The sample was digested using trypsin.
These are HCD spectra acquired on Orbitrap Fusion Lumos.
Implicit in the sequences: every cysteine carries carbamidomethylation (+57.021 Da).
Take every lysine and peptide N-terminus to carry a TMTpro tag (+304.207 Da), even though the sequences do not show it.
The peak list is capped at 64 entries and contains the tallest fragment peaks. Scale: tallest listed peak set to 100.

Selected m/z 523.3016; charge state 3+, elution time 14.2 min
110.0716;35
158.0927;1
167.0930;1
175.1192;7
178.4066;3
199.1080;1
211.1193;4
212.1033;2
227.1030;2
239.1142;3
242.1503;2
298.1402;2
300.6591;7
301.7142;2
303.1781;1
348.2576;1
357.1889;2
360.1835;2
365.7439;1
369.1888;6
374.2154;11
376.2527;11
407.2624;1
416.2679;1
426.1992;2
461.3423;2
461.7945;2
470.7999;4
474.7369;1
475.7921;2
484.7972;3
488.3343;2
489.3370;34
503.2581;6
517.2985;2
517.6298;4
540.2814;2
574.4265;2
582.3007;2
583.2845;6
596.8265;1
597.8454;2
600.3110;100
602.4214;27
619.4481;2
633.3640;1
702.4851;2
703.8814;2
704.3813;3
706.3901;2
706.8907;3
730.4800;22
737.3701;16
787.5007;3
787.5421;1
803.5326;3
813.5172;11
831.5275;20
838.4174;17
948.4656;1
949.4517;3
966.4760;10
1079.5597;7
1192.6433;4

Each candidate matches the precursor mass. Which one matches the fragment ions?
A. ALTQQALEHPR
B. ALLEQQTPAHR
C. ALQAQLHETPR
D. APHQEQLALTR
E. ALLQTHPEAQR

E (ALLQTHPEAQR). The number of matched b and y ions is 7 for A, 9 for B, 7 for C, 4 for D and 22 for E.

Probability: 0.99
Peak labels: 175.1192 -> y1, 303.1781 -> y2, 374.2154 -> y3, 503.2581 -> y4, 600.3110 -> y5, 300.6591 -> y5^2, 737.3701 -> y6, 369.1888 -> y6^2, 838.4174 -> y7, 966.4760 -> y8, 1079.5597 -> y9, 540.2814 -> y9^2, 1192.6433 -> y10, 596.8265 -> y10^2, 376.2527 -> b1, 489.3370 -> b2, 602.4214 -> b3, 730.4800 -> b4, 831.5275 -> b5, 484.7972 -> b6^2, 597.8454 -> b8^2, 633.3640 -> b9^2, 158.0927 -> y1-NH3, 357.1889 -> y3-NH3, 582.3007 -> y5-H2O, 583.2845 -> y5-NH3, 360.1835 -> y6-H2O^2, 948.4656 -> y8-H2O, 949.4517 -> y8-NH3, 474.7369 -> y8-H2O^2, 813.5172 -> b5-H2O, 475.7921 -> b6-H2O^2, 348.2576 -> a1, 461.3423 -> a2, 574.4265 -> a3, 702.4851 -> a4, 803.5326 -> a5, 517.2985 -> precursor-H2O^3, 517.6298 -> precursor-NH3^3, 199.1080 -> int PE-CO, 211.1193 -> int TH-CO, 227.1030 -> int PE, 239.1142 -> int TH, 242.1503 -> int LQ, 298.1402 -> int PEA, 426.1992 -> int PEAQ, 110.0716 -> immonium H